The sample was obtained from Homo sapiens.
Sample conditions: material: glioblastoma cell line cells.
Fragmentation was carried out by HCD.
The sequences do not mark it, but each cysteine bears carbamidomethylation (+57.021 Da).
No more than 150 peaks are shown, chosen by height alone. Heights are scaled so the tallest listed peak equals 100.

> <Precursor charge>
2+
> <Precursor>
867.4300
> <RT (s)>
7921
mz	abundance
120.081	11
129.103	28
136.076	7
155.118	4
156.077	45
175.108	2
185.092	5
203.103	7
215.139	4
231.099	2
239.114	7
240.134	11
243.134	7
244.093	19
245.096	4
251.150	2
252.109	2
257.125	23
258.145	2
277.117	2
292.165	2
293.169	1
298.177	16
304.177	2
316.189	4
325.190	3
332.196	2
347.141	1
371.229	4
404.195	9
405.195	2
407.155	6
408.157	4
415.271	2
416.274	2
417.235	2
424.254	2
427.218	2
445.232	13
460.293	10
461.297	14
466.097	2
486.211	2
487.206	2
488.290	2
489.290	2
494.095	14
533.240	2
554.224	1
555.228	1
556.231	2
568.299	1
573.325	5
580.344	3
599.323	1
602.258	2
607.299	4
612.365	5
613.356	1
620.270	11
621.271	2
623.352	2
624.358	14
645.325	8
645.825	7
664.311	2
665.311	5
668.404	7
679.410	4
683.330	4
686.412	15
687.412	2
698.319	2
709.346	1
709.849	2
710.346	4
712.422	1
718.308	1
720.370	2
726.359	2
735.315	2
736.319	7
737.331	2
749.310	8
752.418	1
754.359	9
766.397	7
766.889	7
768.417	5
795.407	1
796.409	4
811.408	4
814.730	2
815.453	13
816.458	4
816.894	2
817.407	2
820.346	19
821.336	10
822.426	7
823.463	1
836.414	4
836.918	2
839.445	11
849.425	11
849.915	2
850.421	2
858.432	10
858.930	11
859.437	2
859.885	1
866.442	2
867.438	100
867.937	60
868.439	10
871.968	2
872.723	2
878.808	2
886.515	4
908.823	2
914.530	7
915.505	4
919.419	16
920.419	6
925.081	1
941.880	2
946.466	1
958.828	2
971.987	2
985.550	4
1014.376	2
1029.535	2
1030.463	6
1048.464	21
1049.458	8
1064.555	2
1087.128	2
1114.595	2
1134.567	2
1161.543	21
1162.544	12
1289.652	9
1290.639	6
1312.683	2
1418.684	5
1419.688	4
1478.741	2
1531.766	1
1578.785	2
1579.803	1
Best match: TTLEKLEVAESEFTH (90%)
Theoretical neutral mass: 1732.8519 Da
Precursor error: -3.7 ppm
Matched intensity: 63%
Bonds covered: 13 of 14
Protein match: Phosphatidylinositol 4-phosphate 5-kinase type-1 alpha (PIP5K1A, Q99755)
Position in protein: 548-562
Organism: Homo sapiens
Measured neutral mass: 1732.845 Da
Stretches of unproven order: none
Assignments:
- 156.077: y1+
- 257.125: y2+
- 404.195: y3+
- 533.240: y4+
- 620.270: y5+
- 749.310: y6+
- 820.346: y7+
- 919.419: y8+
- 1048.464: y9+
- 1161.543: y10+
- 1289.652: y11+
- 645.325: y11++
- 1418.684: y12+
- 709.849: y12++
- 1531.766: y13+
- 766.397: y13++
- 203.103: b2+
- 316.189: b3+
- 445.232: b4+
- 573.325: b5+
- 686.412: b6+
- 815.453: b7+
- 914.530: b8+
- 985.550: b9+
- 1114.595: b10+
- 1578.785: b14+
- 239.114: y2-H2O+
- 602.258: y5-H2O+
- 1030.463: y9-H2O+
- 185.092: b2-H2O+
- 298.177: b3-H2O+
- 427.218: b4-H2O+
- 668.404: b6-H2O+
- 1312.683: b12-H2O+
- 175.108: a2+
- 417.235: a4+
- 858.432: prec-H2O++
- 867.438: prec++
- 215.139: TL internal
- 240.134: EK-H2O internal
- 243.134: LE internal
- 258.145: EK internal
- 277.117: EF internal
- 371.229: LEK internal
- 120.081: imm. F
- 405.195: y3+ isotope
- 621.271: y5+ isotope
- 645.825: y11++ isotope
- 687.412: b6+ isotope
- 816.458: b7+ isotope
- 858.930: prec-H2O++ isotope
- 859.437: prec-H2O++ 2nd isotope
- 867.937: prec++ isotope
- 868.439: prec++ 2nd isotope
- 920.419: y8+ isotope
- 1049.458: y9+ isotope
- 1162.544: y10+ isotope
- 1419.688: y12+ isotope